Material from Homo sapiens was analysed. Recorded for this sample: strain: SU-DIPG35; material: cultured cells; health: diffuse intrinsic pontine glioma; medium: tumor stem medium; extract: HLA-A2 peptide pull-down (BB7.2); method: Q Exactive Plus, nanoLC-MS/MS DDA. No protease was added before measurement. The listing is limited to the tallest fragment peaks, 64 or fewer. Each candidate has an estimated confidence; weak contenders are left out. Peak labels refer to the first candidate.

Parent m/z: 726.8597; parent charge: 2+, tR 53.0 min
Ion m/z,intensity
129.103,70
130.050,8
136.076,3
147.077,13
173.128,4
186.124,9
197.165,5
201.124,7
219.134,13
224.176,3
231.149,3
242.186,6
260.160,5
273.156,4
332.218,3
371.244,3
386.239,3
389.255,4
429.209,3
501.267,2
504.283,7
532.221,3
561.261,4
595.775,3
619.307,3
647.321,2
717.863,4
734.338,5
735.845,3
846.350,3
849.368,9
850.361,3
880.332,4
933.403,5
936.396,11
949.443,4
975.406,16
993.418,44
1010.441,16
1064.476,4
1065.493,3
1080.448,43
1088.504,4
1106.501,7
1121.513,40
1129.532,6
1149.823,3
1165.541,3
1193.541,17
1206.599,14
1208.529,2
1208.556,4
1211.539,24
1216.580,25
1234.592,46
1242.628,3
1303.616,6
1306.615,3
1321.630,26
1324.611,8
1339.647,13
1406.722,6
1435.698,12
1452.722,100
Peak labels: {"int GK": 186.124, "y2-H2O": 201.124, "y2": 219.134, "b2-H2O": 224.176, "b2": 242.186, "int SGK": 273.156, "y3": 332.218, "b3-H2O": 371.244, "int SGKI": 386.239, "b3": 389.255, "b4": 504.283, "b10++": 561.261, "b5": 619.307, "precursor-H2O++": 717.863, "b6": 734.338, "b7": 849.368, "b8": 936.396, "y9": 949.443, "b9-H2O": 975.406, "b9": 993.418, "y10": 1064.476, "b10": 1121.513, "y11-H2O": 1193.541, "a11": 1206.599, "y11": 1211.539, "b11-H2O": 1216.580, "b11": 1234.592, "b12-H2O": 1303.616, "y12-H2O": 1306.615, "b12": 1321.630, "precursor": 1452.722}
Top candidate: KLFDDDDSGKISL (prob. 90%)
Modifications: none | Monoisotopic mass: 1451.7144 Da | Mass error: -6.6 ppm | Cleavages seen: 11 of 12 | Order not fixed by the main ion series: K1-L2